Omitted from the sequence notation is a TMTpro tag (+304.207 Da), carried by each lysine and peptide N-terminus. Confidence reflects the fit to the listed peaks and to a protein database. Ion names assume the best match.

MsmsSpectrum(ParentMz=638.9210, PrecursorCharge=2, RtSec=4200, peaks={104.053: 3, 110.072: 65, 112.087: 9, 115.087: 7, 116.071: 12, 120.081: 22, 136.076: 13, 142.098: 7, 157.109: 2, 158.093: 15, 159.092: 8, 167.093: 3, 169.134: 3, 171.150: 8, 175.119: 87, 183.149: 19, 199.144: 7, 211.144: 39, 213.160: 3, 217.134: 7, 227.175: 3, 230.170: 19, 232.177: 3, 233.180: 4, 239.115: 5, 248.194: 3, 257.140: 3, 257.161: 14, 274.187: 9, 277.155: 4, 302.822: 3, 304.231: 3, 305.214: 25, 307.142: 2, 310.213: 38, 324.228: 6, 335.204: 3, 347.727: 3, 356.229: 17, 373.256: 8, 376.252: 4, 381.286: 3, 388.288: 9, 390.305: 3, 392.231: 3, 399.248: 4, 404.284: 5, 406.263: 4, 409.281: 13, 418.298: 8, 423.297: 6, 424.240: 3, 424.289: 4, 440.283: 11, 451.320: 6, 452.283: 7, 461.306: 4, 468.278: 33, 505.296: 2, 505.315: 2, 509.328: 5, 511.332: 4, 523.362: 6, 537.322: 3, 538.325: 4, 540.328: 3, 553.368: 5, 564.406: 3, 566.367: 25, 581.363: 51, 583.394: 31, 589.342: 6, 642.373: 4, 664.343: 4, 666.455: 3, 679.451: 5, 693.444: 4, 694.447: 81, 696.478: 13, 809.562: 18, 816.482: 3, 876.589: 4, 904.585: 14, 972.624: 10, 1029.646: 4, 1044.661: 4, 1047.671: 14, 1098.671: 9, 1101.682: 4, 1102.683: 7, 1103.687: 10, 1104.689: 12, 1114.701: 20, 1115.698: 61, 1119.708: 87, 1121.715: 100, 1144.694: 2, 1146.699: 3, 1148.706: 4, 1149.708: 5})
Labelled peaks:
y1	175.119
y2	274.187
y3	373.256
y5	583.394
y6	696.478
y7	809.562
b1	468.278
b2	581.363
b3	694.447
b5	904.585
y1-H2O	157.109
y1-NH3	158.093
y2-NH3	257.161
y3-NH3	356.229
y5-NH3	566.367
y6-NH3	679.451
a1	440.283
a2	553.368
a3	666.455
a5	876.589
internal PIV	310.213
internal LLP	324.228
internal PIVV	409.281
internal LPIV	423.297
Imm-R-NH3	112.087
Imm-Y	136.076
tag ion	305.214
Best hit: YLLPIVVR
Est. probability: 0.99
Modified residues: only the fixed ones
Calculated monoisotopic mass: 1275.8239 Da
Error: +2.7 ppm
Source protein: Serine/threonine-protein phosphatase 4 regulatory subunit 1 (Ppp4r1, Q8K2V1)
Protein's organism: Mus musculus
Residues the ladder does not order: P4-I5

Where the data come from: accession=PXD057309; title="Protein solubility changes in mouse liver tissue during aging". Sample species: Mus musculus. Sample conditions: run type: fraction series; material: liver; fraction: 15. Enzyme: trypsin. Precursors were fragmented using HCD; instrument: Orbitrap Exploris 480.